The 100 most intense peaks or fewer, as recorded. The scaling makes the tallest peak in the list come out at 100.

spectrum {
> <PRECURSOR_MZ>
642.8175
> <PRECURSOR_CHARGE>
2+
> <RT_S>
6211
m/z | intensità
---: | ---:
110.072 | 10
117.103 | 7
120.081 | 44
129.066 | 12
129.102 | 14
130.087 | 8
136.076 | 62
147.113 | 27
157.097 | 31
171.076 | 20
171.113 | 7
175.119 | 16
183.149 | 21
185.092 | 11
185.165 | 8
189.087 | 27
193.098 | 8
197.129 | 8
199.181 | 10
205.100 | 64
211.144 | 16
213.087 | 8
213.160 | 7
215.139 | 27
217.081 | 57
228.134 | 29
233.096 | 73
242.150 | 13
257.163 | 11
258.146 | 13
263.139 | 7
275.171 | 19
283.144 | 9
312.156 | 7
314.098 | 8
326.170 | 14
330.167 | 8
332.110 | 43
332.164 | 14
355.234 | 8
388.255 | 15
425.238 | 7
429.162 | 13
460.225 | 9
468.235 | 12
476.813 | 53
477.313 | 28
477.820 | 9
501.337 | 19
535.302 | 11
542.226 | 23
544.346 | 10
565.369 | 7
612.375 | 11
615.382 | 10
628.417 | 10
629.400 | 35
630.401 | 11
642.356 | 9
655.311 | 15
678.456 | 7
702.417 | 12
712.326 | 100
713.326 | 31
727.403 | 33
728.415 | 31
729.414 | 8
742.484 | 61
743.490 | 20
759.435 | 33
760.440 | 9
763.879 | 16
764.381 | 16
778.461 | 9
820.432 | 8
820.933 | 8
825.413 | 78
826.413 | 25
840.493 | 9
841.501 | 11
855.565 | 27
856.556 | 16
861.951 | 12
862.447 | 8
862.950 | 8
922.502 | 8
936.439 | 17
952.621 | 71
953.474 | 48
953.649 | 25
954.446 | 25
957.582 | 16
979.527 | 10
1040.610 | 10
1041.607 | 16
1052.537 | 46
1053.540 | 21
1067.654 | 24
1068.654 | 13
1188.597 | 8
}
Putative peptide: TMVQLGIC[+45.9877]AFR
Confidence in the match: near certain, 99%
Not ruled out: none
Modifications: methylthio (MMTS) blocking on C8
Chemical formula: C55H93N15O14S3
Share of listed intensity explained: 30%
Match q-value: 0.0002
Neutral mass: 1283.620 Da
Order not fixed by the main ion series: T1-M2, C8-F10
Ions assigned:
175.12  y1
542.23  y4
655.31  y5
712.33  y6
825.41  y7
953.47  y8
1052.54  y9
233.10  b2
332.16  b3
460.23  b4
936.44  y8-NH3
205.10  a2
120.08  F immonium
713.33  y6 iso1
826.41  y7 iso1
1053.54  y9 iso1
Probable second peptide in the scan: TDDPLLQLLQK, charge 2, m/z 642.37; its peaks: y1 147.11, b2 217.08, y2 275.17, b3 332.11, y3 388.26, b4 429.16, y4 501.34, y5 629.40, y6 742.48, y7 855.57, y8 952.62, y9 1067.65

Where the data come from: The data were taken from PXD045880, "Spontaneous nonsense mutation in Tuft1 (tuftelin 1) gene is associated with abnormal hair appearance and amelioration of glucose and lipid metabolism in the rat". The origin of the sample is Rattus norvegicus. Recorded for this sample: strain: BXH6 recombinant inbred; material: liver; genotype: wild type. The enzyme used for digestion was trypsin. MS instrument: Orbitrap Exploris 480 | fragmentation: HCD.